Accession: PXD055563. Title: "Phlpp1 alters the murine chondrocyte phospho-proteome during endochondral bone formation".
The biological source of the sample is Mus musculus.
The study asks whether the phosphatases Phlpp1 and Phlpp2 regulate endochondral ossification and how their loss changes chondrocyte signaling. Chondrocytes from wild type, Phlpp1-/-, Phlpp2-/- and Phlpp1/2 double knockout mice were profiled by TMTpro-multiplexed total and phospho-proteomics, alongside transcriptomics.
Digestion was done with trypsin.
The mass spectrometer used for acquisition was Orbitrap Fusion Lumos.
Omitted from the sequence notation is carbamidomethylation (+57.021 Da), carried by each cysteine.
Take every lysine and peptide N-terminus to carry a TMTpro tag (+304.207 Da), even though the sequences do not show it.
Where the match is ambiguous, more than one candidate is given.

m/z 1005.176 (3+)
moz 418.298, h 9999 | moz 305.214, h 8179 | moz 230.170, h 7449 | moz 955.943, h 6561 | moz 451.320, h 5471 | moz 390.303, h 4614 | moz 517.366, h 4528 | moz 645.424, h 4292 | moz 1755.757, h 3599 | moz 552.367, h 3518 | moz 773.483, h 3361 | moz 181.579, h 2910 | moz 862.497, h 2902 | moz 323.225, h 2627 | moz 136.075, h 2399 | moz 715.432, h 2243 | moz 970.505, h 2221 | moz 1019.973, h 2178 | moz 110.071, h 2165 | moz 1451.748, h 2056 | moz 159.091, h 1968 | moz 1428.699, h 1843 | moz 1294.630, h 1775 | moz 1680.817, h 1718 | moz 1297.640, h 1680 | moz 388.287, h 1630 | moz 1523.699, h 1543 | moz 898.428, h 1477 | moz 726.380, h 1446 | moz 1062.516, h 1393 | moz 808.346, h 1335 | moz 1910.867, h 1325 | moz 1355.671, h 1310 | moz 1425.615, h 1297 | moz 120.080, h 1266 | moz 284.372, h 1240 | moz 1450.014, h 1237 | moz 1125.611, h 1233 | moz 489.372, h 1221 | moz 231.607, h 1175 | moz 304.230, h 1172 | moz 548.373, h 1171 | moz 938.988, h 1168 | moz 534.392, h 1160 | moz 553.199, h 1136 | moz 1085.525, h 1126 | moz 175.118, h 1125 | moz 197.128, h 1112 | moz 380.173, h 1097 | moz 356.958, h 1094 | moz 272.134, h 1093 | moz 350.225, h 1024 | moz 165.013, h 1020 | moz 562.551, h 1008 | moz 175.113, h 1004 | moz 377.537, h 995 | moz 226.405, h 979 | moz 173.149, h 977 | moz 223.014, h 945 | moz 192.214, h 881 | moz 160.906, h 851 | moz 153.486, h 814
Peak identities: y1+ = 451.32, y2+ = 552.37, y3+ = 715.43, y4+ = 862.50, b1+ = 418.30, b2+ = 517.37, b3+ = 645.42, b4+ = 773.48, b9+ = 1451.75, b11+ = 1680.82, b13+ = 1910.87, a1+ = 390.30, a2+ = 489.37, immonium F = 120.08, immonium Y = 136.08, immonium W = 159.09, cleaved tag = 305.21
Rank 1: LVQQWNLQDNDDDQLFYTK with a sodium ion in place of a proton (+21.982 Da) (unlocalised)
Confidence: 90%
From protein: Procollagen-lysine,2-oxoglutarate 5-dioxygenase 2 (Plod2, Q9R0B9) | Protein's organism: Mus musculus